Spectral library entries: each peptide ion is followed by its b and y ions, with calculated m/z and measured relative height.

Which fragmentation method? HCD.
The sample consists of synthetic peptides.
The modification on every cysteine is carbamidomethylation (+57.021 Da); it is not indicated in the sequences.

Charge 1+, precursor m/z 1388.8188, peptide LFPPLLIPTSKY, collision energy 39
BEGIN PEAKS
Ion at 261.160, int. 558 b_2
Ion at 310.176, int. 599 y_2
Ion at 358.213, int. 142 b_3
Ion at 397.208, int. 496 y_3
Ion at 455.265, int. 398 b_4
Ion at 498.256, int. 254 y_4
Ion at 568.349, int. 353 b_5
Ion at 595.309, int. 999 y_5
Ion at 681.433, int. 270 b_6
Ion at 708.393, int. 119 y_6
Ion at 1128.666, int. 76 y_10
END PEAKS

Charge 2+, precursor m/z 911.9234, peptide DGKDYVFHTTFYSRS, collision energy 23
BEGIN PEAKS
Ion at 301.151, int. 59 b_3
Ion at 349.183, int. 98 y_3
Ion at 416.178, int. 254 b_4
Ion at 512.246, int. 106 y_4
Ion at 579.241, int. 150 b_5
Ion at 659.315, int. 82 y_5
Ion at 678.309, int. 260 b_6
Ion at 704.338, int. 105 y_11++
Ion at 760.362, int. 137 y_6
Ion at 761.852, int. 192 y_12++
Ion at 825.378, int. 210 b_7
Ion at 825.899, int. 69 y_13++
Ion at 854.410, int. 999 y_14++
Ion at 859.402, int. 186 b_14++
Ion at 861.410, int. 362 y_7
Ion at 962.437, int. 210 b_8
Ion at 998.469, int. 356 y_8
Ion at 1063.484, int. 58 b_9
Ion at 1145.537, int. 591 y_9
Ion at 1164.532, int. 63 b_10
Ion at 1244.606, int. 192 y_10
Ion at 1407.669, int. 122 y_11
Ion at 1522.696, int. 80 y_12
END PEAKS

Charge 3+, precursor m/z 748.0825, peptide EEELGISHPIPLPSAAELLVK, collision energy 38
BEGIN PEAKS
Ion at 147.113, int. 420 y_1
Ion at 246.181, int. 429 y_2
Ion at 259.092, int. 682 b_2
Ion at 359.265, int. 240 y_3
Ion at 388.135, int. 277 b_3
Ion at 464.279, int. 577 y_9++
Ion at 472.349, int. 268 y_4
Ion at 601.392, int. 158 y_5
Ion at 672.429, int. 195 y_6
Ion at 743.466, int. 317 y_7
Ion at 830.498, int. 501 y_8
Ion at 871.514, int. 74 y_17++
Ion at 895.416, int. 119 b_8
Ion at 927.551, int. 999 y_9
Ion at 1040.635, int. 54 y_10
Ion at 1105.552, int. 134 b_10
Ion at 1137.688, int. 467 y_11
Ion at 1315.689, int. 112 b_12
Ion at 1347.825, int. 234 y_13
END PEAKS

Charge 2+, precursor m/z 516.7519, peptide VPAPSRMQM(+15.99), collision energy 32
BEGIN PEAKS
Ion at 166.053, int. 183 y_1
Ion at 197.128, int. 295 b_2
Ion at 268.166, int. 103 b_3
Ion at 294.112, int. 13 y_2
Ion at 383.173, int. 701 y_6++
Ion at 418.691, int. 109 y_7++
Ion at 467.218, int. 485 y_8++
Ion at 581.253, int. 16 y_4
Ion at 668.285, int. 89 y_5
Ion at 765.338, int. 999 y_6
Ion at 836.375, int. 408 y_7
Ion at 867.451, int. 11 b_8
Ion at 933.428, int. 144 y_8
END PEAKS

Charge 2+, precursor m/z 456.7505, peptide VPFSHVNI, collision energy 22
BEGIN PEAKS
Ion at 132.102, int. 29 y_1
Ion at 197.128, int. 62 b_2
Ion at 246.145, int. 78 y_2
Ion at 334.182, int. 5 b_6++
Ion at 344.197, int. 8 b_3
Ion at 345.213, int. 14 y_3
Ion at 358.690, int. 12 y_6++
Ion at 391.203, int. 150 b_7++
Ion at 407.216, int. 999 y_7++
Ion at 482.272, int. 8 y_4
Ion at 568.288, int. 65 b_5
Ion at 569.304, int. 41 y_5
Ion at 667.356, int. 64 b_6
Ion at 716.373, int. 154 y_6
Ion at 781.399, int. 32 b_7
Ion at 813.425, int. 204 y_7
END PEAKS

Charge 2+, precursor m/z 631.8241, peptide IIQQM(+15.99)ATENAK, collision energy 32
BEGIN PEAKS
Ion at 147.113, int. 263 y_1
Ion at 218.150, int. 223 y_2
Ion at 227.175, int. 769 b_2
Ion at 332.193, int. 402 y_3
Ion at 355.234, int. 391 b_3
Ion at 390.681, int. 154 y_7++
Ion at 454.711, int. 97 y_8++
Ion at 461.235, int. 386 y_4
Ion at 483.293, int. 111 b_4
Ion at 518.740, int. 480 y_9++
Ion at 562.283, int. 741 y_5
Ion at 575.282, int. 244 y_10++
Ion at 630.328, int. 72 b_5
Ion at 633.320, int. 939 y_6
Ion at 701.365, int. 35 b_6
Ion at 780.356, int. 794 y_7
Ion at 908.414, int. 904 y_8
Ion at 931.455, int. 23 b_8
Ion at 1036.473, int. 999 y_9
Ion at 1149.557, int. 88 y_10
END PEAKS

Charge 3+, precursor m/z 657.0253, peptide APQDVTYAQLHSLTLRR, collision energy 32
BEGIN PEAKS
Ion at 169.097, int. 165 b_2
Ion at 175.119, int. 169 y_1
Ion at 297.156, int. 41 b_3
Ion at 329.722, int. 4 y_5++
Ion at 331.220, int. 8 y_2
Ion at 373.238, int. 13 y_6++
Ion at 412.183, int. 119 b_4
Ion at 441.767, int. 39 y_7++
Ion at 444.304, int. 5 y_3
Ion at 498.309, int. 29 y_8++
Ion at 511.251, int. 44 b_5
Ion at 545.352, int. 13 y_4
Ion at 562.338, int. 55 y_9++
Ion at 597.857, int. 217 y_10++
Ion at 612.299, int. 10 b_6
Ion at 658.436, int. 9 y_5
Ion at 679.389, int. 277 y_11++
Ion at 729.912, int. 738 y_12++
Ion at 745.468, int. 28 y_6
Ion at 779.447, int. 492 y_13++
Ion at 836.960, int. 999 y_14++
Ion at 882.527, int. 20 y_7
Ion at 900.989, int. 725 y_15++
Ion at 949.516, int. 55 y_16++
Ion at 995.611, int. 7 y_8
END PEAKS

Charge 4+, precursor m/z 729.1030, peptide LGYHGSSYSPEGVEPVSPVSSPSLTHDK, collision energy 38
BEGIN PEAKS
Ion at 147.113, int. 236 y_1
Ion at 171.113, int. 165 b_2
Ion at 200.103, int. 45 y_3++
Ion at 262.140, int. 189 y_2
Ion at 399.199, int. 634 y_3
Ion at 500.246, int. 478 y_4
Ion at 584.304, int. 249 y_11++
Ion at 613.330, int. 182 y_5
Ion at 615.289, int. 216 b_6
Ion at 618.270, int. 55 b_12++
Ion at 627.820, int. 204 y_12++
Ion at 700.362, int. 228 y_6
Ion at 702.321, int. 248 b_7
Ion at 725.880, int. 110 y_14++
Ion at 797.415, int. 849 y_7
Ion at 884.447, int. 370 y_8
Ion at 952.416, int. 643 b_9
Ion at 971.479, int. 999 y_9
Ion at 1070.548, int. 188 y_10
Ion at 1167.600, int. 588 y_11
Ion at 1178.511, int. 84 b_11
Ion at 1235.533, int. 304 b_12
Ion at 1254.632, int. 355 y_12
Ion at 1450.754, int. 123 y_14
Ion at 1463.644, int. 80 b_14
END PEAKS

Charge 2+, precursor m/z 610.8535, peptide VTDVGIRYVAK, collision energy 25
BEGIN PEAKS
Ion at 147.113, int. 557 y_1
Ion at 201.123, int. 452 b_2
Ion at 218.150, int. 656 y_2
Ion at 316.150, int. 501 b_3
Ion at 317.218, int. 66 y_3
Ion at 371.216, int. 19 b_7++
Ion at 403.748, int. 49 y_7++
Ion at 415.219, int. 140 b_4
Ion at 452.748, int. 101 b_8++
Ion at 453.282, int. 999 y_8++
Ion at 472.240, int. 69 b_5
Ion at 480.282, int. 88 y_4
Ion at 502.282, int. 68 b_9++
Ion at 510.795, int. 502 y_9++
Ion at 537.801, int. 61 b_10++
Ion at 561.319, int. 899 y_10++
Ion at 585.324, int. 38 b_6
Ion at 636.383, int. 201 y_5
Ion at 741.425, int. 92 b_7
Ion at 749.467, int. 112 y_6
Ion at 806.488, int. 779 y_7
Ion at 904.489, int. 119 b_8
Ion at 905.557, int. 226 y_8
Ion at 1003.557, int. 513 b_9
Ion at 1020.584, int. 517 y_9
Ion at 1074.594, int. 514 b_10
Ion at 1121.631, int. 134 y_10
END PEAKS